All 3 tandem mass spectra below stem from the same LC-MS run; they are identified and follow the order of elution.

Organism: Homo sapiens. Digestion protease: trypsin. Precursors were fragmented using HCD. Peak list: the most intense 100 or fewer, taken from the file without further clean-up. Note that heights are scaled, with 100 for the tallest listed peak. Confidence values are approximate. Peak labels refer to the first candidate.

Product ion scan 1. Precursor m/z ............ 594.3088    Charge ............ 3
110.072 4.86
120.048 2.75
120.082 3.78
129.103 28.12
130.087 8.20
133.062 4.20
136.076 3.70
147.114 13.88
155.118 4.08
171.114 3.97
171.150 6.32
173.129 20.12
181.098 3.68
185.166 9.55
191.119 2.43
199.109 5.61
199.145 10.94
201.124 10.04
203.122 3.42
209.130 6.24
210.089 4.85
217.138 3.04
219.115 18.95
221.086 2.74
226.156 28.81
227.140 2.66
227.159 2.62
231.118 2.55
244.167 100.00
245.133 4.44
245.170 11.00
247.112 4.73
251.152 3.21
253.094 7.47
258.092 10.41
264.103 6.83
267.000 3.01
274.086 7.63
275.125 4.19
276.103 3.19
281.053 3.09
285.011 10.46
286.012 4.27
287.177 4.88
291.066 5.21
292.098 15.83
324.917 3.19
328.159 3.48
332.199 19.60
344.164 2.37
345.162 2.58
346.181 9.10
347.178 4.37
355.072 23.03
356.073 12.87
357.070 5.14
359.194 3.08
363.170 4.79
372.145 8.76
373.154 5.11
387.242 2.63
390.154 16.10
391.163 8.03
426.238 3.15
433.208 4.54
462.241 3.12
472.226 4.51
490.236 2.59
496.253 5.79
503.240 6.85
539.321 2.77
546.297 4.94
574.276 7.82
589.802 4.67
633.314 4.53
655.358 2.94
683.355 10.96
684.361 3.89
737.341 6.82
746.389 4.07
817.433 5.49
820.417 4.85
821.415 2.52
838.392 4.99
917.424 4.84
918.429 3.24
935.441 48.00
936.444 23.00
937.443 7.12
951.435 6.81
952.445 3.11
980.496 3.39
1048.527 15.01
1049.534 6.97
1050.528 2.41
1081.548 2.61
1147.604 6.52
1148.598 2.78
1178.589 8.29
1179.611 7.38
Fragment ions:
mz,ion
147.114,y1
244.167,y2
359.194,y3
496.253,y4
633.314,y5
817.433,y7
980.496,y8
1081.548,y9
1178.589,y10
589.802,y10(2+)
292.098,b3
391.163,b4
490.236,b5
129.103,y1-H2O
130.087,y1-NH3
226.156,y2-H2O
227.140,y2-NH3
274.086,b3-H2O
373.154,b4-H2O
426.238,b5-CH4SO
472.226,b5-H2O
539.321,b6-CH4SO
264.103,a3
363.170,a4
462.241,a5
346.181,M[+15.9949]VV internal
390.154,HHD internal
433.208,PTYA internal
503.240,LHHD internal
546.297,PTYAL internal
683.355,PTYALH internal
110.072,immonium H
136.076,immonium Y
227.159,y2-H2O M+1
245.170,y2 M+1
684.361,PTYALH internal M+1
Leading candidate: GSM[+15.9949]VVIPTYALHHDPK - 0.99
PTMs: oxidation on M3
Bond coverage: 12 of 15
Residues the ladder does not order: G1-M3, A10-L11

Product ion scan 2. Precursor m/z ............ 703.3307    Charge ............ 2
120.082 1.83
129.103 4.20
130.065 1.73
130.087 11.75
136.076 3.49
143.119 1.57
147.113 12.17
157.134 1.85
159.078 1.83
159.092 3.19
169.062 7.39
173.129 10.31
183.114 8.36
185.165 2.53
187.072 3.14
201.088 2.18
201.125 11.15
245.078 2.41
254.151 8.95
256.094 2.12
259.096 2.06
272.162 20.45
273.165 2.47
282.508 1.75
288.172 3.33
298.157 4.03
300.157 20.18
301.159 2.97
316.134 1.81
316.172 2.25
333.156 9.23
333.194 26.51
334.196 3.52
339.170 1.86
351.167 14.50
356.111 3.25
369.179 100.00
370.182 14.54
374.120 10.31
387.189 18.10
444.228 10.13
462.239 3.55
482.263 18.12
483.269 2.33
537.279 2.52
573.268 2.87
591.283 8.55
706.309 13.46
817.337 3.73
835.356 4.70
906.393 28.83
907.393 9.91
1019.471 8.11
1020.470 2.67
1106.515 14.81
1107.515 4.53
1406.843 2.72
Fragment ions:
mz,ion
147.113,y1
333.194,y2
462.239,y3
591.283,y4
706.309,y5
835.356,y6
906.393,y7
1019.471,y8
1106.515,y9
187.072,b2
300.157,b3
387.189,b4
129.103,y1-H2O
130.087,y1-NH3
316.172,y2-NH3
444.228,y3-H2O
573.268,y4-H2O
817.337,y6-H2O
169.062,b2-H2O
369.179,b4-H2O
482.263,b5-H2O
159.078,a2
272.162,a3
173.129,IS-CO internal
183.114,IS-H2O internal
201.088,AE internal
201.125,IS internal
245.078,ED internal
259.096,EE internal
316.134,EW internal
356.111,EDE-H2O internal
374.120,EDE internal
159.092,immonium W
273.165,a3 M+1
301.159,b3 M+1
334.196,y2 M+1
370.182,b4-H2O M+1
483.269,b5-H2O M+1
907.393,y7 M+1
1020.470,y8 M+1
1107.515,y9 M+1
Leading candidate: N[+0.9840]AISIAEDEEWK - 0.99
PTMs: deamidation on N1
Bond coverage: 10 of 11
Residues the ladder does not order: N1-A2

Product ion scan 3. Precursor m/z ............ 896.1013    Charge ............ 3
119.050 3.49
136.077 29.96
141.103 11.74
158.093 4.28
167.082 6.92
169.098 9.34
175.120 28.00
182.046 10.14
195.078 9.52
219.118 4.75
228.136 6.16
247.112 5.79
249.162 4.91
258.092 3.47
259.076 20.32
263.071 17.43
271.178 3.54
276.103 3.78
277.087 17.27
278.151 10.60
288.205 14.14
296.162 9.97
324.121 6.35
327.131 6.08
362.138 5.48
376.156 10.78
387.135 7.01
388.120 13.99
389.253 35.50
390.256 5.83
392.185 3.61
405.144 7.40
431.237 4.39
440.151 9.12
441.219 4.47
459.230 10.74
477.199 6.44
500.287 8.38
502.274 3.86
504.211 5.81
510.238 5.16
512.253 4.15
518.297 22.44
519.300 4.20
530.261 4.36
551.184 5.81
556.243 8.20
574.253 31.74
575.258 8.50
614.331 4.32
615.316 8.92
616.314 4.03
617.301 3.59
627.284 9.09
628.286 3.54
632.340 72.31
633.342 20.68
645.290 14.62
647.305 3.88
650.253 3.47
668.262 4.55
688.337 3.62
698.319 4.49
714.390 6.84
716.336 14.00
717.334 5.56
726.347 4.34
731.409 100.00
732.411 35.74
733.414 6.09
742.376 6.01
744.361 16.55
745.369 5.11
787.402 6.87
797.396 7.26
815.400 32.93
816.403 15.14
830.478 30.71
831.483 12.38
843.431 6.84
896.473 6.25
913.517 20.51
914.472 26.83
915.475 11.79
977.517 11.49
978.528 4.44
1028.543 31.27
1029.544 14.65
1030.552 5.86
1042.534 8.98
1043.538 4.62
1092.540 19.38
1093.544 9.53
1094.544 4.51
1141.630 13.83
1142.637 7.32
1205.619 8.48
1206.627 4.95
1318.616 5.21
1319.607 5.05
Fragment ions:
mz,ion
175.120,y1
288.205,y2
389.253,y3
518.297,y4
632.340,y5
731.409,y6
830.478,y7
977.517,y8
1092.540,y9
1205.619,y10
169.098,b2
647.305,b6
158.093,y1-NH3
271.178,y2-NH3
500.287,y4-H2O
614.331,y5-H2O
615.316,y5-NH3
913.517,y8-CH4SO
1028.543,y9-CH4SO
1141.630,y10-CH4SO
141.103,a2
219.118,M[+15.9949]V-CO internal
228.136,VQ internal
247.112,M[+15.9949]V internal
263.071,DM[+15.9949] internal
362.138,DM[+15.9949]V internal
376.156,LDM[+15.9949] internal
392.185,YLD internal
136.077,immonium Y
390.256,y3 M+1
519.300,y4 M+1
616.314,y5-NH3 M+1
633.342,y5 M+1
732.411,y6 M+1
733.414,y6 M+2
831.483,y7 M+1
978.528,y8 M+1
1029.544,y9-CH4SO M+1
1030.552,y9-CH4SO M+2
1093.544,y9 M+1
1094.544,y9 M+2
1142.637,y10-CH4SO M+1
1206.627,y10 M+1
Leading candidate: APVTYDALVQMEYLDM[+15.9949]VVNETLR - 0.90
PTMs: oxidation on M16
Bond coverage: 12 of 22
Residues the ladder does not order: A1-P2, V3-D6, A7-Y13